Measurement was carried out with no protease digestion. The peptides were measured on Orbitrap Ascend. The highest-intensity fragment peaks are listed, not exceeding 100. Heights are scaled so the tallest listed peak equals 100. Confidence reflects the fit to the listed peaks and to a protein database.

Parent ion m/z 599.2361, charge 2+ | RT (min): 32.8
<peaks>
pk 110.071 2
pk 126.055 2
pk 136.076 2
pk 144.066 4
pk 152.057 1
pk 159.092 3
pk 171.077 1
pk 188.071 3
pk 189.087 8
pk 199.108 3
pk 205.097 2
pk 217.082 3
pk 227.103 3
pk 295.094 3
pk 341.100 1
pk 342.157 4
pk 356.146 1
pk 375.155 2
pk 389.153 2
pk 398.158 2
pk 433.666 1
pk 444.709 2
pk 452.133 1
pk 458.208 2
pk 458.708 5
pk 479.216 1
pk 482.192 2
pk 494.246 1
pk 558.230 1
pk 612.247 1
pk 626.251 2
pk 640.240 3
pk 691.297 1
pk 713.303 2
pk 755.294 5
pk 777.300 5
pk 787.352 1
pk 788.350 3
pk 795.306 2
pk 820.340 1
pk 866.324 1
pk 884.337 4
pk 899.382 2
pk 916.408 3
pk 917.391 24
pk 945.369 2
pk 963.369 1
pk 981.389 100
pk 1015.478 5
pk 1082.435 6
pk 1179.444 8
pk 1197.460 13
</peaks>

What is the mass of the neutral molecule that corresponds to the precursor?
Mass (neutral) 1196.458 Da, computed as (m/z − 1.00728) × 2.

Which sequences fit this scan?
DTPEEM[+15.9949]HHW - very strong, 99%

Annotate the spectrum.
205.097	y1
342.157	y2
479.216	y3
626.251	y4
755.294	y5
884.337	y6
981.389	y7
1082.435	y8
217.082	b2
691.297	y5-CH4SO
820.340	y6-CH4SO
866.324	y6-H2O
433.666	y6-H2O++
917.391	y7-CH4SO
482.192	y7-H2O++
189.087	a2
1197.460	precursor
199.108	int(TP)
227.103	int(PE)
356.146	int(PEE)
640.240	int(PEEM[+15.9949]H)
777.300	int(PEEM[+15.9949]HH)
110.071	immonium H
159.092	immonium W

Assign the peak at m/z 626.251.
m/z 626.251 is labelled y4, which refers to the last 4 residues (MHHW), charge 1+.

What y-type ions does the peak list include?
y1, y2, y3, y4, y5, y6, y7 and y8.

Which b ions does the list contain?
b2.

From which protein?
Unconventional myosin-X (MYO10, Q9HD67), residues 1367 to 1375.